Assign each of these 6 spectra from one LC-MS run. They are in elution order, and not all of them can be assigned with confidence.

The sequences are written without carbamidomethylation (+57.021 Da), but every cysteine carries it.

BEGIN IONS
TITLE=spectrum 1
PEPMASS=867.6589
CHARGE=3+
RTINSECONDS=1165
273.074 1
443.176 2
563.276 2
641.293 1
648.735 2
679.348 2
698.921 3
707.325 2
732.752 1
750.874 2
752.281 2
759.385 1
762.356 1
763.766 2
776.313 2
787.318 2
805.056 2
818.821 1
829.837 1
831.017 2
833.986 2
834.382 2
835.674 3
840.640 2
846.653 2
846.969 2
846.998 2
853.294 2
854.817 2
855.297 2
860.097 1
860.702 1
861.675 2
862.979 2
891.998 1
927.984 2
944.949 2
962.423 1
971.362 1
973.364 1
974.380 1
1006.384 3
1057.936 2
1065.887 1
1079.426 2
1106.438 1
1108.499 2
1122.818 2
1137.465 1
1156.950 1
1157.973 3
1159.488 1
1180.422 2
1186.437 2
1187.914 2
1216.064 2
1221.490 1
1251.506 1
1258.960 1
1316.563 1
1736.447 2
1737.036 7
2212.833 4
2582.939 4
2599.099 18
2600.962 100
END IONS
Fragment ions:
b4-H2O: 443.176
y8: 962.423
y17-CH4SO++: 974.380
y17++: 1006.384
y19++: 1106.438
y20++: 1156.950
precursor: 2600.962
Proposed peptide: CQTAEADSES[Phospho]DHEVPEPESEM[Oxidation]K
Confidence: less likely, 30%
Other possibilities: CQTAEADS[Phospho]ESDHEVPEPESEM[Oxidation]K (less likely, 25%)

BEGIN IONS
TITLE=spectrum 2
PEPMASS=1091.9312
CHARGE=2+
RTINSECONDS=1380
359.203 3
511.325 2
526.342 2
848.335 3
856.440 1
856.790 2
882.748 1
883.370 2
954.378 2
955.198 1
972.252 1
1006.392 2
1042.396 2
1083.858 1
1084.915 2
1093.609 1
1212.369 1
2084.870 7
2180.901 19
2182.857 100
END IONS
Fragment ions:
y5: 511.325
y16-H3PO4++: 883.370
b9: 1212.369
precursor: 2182.857
Proposed peptide: YRS[Phospho]QS[Phospho]GEDESMNQPGPIK
Confidence: about even, 40%
Other possibilities: YRS[Phospho]QSGEDES[Phospho]MNQPGPIK (less likely, 5%); YRSQS[Phospho]GEDES[Phospho]MNQPGPIK (less likely, 5%)

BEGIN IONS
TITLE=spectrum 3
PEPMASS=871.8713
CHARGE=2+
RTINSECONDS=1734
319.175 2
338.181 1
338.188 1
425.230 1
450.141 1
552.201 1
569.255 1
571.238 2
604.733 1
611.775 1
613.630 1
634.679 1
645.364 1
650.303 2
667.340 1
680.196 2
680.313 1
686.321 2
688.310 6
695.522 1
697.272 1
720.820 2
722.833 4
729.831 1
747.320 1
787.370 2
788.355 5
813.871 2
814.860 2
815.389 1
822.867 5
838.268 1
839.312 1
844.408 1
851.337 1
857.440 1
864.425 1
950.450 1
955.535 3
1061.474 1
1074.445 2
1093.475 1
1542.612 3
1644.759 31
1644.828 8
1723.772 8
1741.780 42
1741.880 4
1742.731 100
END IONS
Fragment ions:
y2: 338.181
y12++: 688.310
y13-H3PO4++: 722.833
precursor-H3PO4++: 822.867
y8: 1093.475
y13: 1542.612
precursor: 1742.731
Proposed peptide: SLS[Phospho]PGGAALGY[Phospho]RDYR
Confidence: more likely than not, 75%
Other possibilities: S[Phospho]LSPGGAALGY[Phospho]RDYR (less likely, 5%); SLS[Phospho]PGGAALGYRDY[Phospho]R (less likely, 5%)
Protein: RNA-binding protein 15 (RBM15, Q96T37) | Position in protein: 292-306 | Protein's organism: Homo sapiens

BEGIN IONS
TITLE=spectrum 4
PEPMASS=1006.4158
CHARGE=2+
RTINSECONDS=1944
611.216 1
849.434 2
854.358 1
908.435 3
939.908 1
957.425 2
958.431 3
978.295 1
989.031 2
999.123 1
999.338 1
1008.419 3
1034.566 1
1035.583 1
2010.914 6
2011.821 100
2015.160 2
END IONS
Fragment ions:
b6: 611.216
precursor-H3PO4++: 957.425
b9: 978.295
precursor: 2011.821
Proposed peptide: KGS[Phospho]SGNAS[Phospho]EVSVACLTER
Confidence: less likely, 20%
Other possibilities: KGSS[Phospho]GNAS[Phospho]EVSVACLTER (less likely, 20%)

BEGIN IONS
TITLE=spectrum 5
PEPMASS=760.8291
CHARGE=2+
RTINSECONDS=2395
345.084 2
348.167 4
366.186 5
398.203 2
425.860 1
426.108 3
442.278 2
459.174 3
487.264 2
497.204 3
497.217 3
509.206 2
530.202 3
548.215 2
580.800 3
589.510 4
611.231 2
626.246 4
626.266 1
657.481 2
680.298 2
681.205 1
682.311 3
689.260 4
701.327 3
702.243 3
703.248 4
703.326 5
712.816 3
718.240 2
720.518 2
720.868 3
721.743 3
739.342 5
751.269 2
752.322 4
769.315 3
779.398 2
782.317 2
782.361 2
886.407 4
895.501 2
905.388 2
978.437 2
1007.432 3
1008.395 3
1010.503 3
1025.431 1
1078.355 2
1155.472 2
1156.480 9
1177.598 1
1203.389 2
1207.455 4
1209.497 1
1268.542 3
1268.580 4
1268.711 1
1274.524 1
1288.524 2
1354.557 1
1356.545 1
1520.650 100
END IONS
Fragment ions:
b3-H2O: 348.167
b3: 366.186
b4: 497.217
y4-H2O: 530.202
y4: 548.215
b5: 626.266
y11++: 703.326
b6: 739.342
precursor-NH3++: 752.322
y6: 782.317
b7: 886.407
y8-NH3: 1007.432
y9: 1155.472
y10: 1268.580
b11-H2O: 1356.545
precursor: 1520.650
Proposed peptide: DHIMEIFSTY[Phospho]GK
Confidence: highly likely, 95%
Other possibilities: none close
Explained intensity: 55% | Bonds covered: 8 of 11 | Protein: RNA-binding protein with serine-rich domain 1 (RNPS1, Q15287) | Position in protein: 175-186 | Protein's organism: Homo sapiens

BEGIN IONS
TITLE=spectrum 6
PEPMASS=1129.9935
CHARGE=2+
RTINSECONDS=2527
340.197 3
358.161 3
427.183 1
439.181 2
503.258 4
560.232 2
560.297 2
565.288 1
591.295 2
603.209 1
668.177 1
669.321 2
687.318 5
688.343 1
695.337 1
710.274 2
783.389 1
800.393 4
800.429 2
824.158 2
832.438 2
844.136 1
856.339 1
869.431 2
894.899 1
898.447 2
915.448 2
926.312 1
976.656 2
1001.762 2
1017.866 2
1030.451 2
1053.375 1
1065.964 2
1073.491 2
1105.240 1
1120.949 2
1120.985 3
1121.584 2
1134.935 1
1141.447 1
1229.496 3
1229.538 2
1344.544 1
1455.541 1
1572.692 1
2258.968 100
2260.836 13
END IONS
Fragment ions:
b3: 358.161
y4: 503.258
b6-H2O: 669.321
b6: 687.318
b7: 800.393
y7-H2O: 832.438
b8: 915.448
b9: 1030.451
precursor-H2O++: 1120.985
y10: 1229.538
y11: 1344.544
precursor: 2258.968
Proposed peptide: ELDLSELDDPDS[Phospho]AYLQEAR
Confidence: more likely than not, 65%
Other possibilities: ELDLSELDDPDSAY[Phospho]LQEAR (less likely, 25%)
Protein: Death domain-associated protein 6 (DAXX, Q9UER7) | Position in protein: 209-227 | Protein's organism: Homo sapiens

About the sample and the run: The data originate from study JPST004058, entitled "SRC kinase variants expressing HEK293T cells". This one is from Homo sapiens. Sample details: strain: HEK293T; material: cell lysate; extract: TiO2 phosphopeptide enrichment. Digestion protease: trypsin.